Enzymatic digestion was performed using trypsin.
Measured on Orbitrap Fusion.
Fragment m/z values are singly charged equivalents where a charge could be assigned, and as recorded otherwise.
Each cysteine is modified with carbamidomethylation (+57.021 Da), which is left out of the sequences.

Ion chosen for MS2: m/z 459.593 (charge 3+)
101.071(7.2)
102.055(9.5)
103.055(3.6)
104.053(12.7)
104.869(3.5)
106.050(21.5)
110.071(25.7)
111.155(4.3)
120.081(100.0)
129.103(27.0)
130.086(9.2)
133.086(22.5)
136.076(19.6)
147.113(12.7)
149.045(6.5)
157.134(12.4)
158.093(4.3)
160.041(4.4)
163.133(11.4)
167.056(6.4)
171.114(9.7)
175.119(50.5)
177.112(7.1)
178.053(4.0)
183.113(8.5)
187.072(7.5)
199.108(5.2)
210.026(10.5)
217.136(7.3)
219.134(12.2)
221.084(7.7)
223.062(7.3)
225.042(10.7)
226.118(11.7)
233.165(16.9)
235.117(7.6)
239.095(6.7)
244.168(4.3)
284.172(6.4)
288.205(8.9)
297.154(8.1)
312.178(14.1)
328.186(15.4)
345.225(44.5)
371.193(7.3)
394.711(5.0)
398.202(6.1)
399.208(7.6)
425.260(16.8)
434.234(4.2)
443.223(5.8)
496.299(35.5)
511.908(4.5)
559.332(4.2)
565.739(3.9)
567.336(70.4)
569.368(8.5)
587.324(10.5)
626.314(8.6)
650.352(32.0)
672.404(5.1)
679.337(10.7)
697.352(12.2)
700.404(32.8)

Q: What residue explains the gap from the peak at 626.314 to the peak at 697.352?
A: The residue mass of alanine (A) is 71.037, which matches the gap of 71.038.

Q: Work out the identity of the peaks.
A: 175.119 y1 +R, 312.178 y2 +H, 425.260 y3 +I, 496.299 y4 +A, 567.336 y5 +A, 284.172 y5^2+, 199.108 b2 +TP, 398.202 b4 +QA, 626.314 b6 +LD, 697.352 b7 +A, 158.093 y1-NH3, 679.337 b7-H2O, 171.114 a2, 297.154 internal PQA, 371.193 internal ALDA, 101.071 imm Q, 110.071 imm H

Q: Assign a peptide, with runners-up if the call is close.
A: {"TPQALDAIAAIHR": "firm, 99%"}

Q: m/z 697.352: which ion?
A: The peak at m/z 697.352 is b7: the first 7 residues (TPQALDA), charge 1+.

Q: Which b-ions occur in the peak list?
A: b2, b4, b6 and b7.